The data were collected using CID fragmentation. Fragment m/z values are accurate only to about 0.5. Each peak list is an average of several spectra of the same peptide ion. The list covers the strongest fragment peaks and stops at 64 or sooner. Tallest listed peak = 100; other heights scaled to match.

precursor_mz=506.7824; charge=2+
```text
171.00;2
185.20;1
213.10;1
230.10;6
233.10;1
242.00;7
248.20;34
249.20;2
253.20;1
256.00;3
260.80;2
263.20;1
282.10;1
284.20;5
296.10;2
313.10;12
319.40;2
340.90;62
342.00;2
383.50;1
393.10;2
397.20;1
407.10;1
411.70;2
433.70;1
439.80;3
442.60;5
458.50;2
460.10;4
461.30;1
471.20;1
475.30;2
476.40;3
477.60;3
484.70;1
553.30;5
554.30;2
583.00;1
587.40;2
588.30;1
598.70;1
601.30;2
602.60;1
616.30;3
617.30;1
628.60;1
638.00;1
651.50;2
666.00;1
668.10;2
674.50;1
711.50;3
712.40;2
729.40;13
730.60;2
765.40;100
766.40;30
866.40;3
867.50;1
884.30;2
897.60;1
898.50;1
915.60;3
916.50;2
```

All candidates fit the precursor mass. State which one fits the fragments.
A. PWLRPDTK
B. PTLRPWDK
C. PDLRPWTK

A
b and y ions that find a matching peak: 13 for A, 4 for B and 9 for C.

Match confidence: almost certain, 99%
Fragment matches: 230.10 y2-H2O | 248.20 y2 | 256.00 a2 | 284.20 b2 | 460.10 y4 | 461.30 y4 M+1 | 553.30 b4 | 554.30 b4 M+1 | 616.30 y5 | 617.30 y5 M+1 | 711.50 y6-H2O | 729.40 y6 | 730.60 y6 M+1 | 765.40 b6 | 766.40 b6 M+1 | 866.40 b7 | 867.50 b7 M+1 | 915.60 y7 | 916.50 y7 M+1